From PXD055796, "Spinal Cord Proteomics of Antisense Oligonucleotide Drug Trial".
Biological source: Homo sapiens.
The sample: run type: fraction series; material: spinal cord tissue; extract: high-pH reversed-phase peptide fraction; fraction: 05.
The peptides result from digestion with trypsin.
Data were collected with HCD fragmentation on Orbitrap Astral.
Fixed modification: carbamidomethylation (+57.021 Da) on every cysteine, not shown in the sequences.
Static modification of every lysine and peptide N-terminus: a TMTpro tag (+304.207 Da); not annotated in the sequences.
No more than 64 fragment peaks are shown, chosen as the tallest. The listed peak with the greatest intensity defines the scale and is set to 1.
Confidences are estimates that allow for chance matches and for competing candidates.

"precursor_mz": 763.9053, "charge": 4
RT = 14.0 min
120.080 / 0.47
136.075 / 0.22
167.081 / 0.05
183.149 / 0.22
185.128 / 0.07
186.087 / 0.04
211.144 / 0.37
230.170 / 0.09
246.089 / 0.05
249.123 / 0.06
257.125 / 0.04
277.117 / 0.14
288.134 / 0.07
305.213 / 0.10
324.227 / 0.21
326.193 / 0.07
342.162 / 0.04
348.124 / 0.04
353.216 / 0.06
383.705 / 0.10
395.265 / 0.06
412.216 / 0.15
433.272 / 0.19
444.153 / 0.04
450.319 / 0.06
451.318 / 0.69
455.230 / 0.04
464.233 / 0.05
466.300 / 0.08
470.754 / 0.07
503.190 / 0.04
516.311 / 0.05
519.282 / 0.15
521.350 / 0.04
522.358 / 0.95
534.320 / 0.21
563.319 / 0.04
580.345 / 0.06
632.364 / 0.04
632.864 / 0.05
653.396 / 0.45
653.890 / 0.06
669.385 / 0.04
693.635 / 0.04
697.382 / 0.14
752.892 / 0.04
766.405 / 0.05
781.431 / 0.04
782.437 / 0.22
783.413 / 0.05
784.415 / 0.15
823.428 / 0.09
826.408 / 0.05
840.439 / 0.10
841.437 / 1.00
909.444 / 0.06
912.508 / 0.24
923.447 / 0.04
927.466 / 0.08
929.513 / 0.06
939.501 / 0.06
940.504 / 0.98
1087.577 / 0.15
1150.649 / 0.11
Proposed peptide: QTYSGVPIIAANMDTVGTFEMAK
Conf.: 99%
Modified residues: only the fixed ones; Theoretical neutral mass: 3051.5906 Da; Bond coverage: 13 of 22; From protein: GMP reductase 2 (GMPR2, Q9P2T1); Precursor neutral mass: 3051.592 Da; Order not fixed by the main ion series: P7-I8, I9-V16, G17-T18
Explained peaks: 841.437 is b5, 940.504 is b6, 522.358 is y2, 451.318 is y1, 120.080 is imm(F), 653.396 is y3, 211.144 is int. PI, 912.508 is a6, 136.075 is imm(Y), 183.149 is int. PI-28, 782.437 is y4, 534.320 is b2, 324.227 is int. PII, 433.272 is b1, 1087.577 is y7, 784.415 is b4, 277.117 is int. FE, 697.382 is b3, 1150.649 is b8, 305.213 is tag ion, 823.428 is b5-18, 466.300 is int. PIIAA, 185.128 is int. IA, 395.265 is int. PIIA, 929.513 is y5, 580.345 is int. PIIAAN, 249.123 is int. TF, 516.311 is b2-18, 246.089 is int. NM, 766.405 is b4-18, 257.125 is int. AAN, 669.385 is a3, 186.087 is int. AN, 348.124 is int. MDT